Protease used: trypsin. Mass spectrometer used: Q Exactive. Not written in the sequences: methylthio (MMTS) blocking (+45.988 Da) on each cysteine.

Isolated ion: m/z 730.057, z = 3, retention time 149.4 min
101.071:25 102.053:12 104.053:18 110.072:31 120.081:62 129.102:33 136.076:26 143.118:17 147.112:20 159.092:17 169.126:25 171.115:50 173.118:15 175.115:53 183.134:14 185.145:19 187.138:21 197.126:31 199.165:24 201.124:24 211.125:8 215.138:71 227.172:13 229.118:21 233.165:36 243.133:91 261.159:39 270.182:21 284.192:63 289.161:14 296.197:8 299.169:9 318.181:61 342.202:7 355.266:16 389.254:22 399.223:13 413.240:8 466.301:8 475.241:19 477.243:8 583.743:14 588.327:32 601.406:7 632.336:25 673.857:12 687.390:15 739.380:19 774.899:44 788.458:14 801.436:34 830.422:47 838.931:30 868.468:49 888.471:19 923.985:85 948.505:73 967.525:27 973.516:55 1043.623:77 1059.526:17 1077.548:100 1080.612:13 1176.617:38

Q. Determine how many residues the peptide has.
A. Residues: 19.

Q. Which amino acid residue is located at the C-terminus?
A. It is arginine (R).

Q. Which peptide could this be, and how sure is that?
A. LEVGIQAMEHLVHVLQTDR - very strong, 99%

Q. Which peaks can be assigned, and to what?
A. 243.133 is b2, 923.985 is y16++, 215.138 is a2, 973.516 is y17++, 868.468 is y7, 830.422 is y14-NH3++, 774.899 is y13++, 110.072 is H immonium, 838.931 is y14++, 967.525 is y8, 632.336 is y5, 101.071 is Q immonium, 270.182 is int. VGI, 739.380 is y12++, 104.053 is M immonium, 399.223 is b4, 1080.612 is y9, 673.857 is y11++, 299.169 is int. GIQ, 342.202 is b3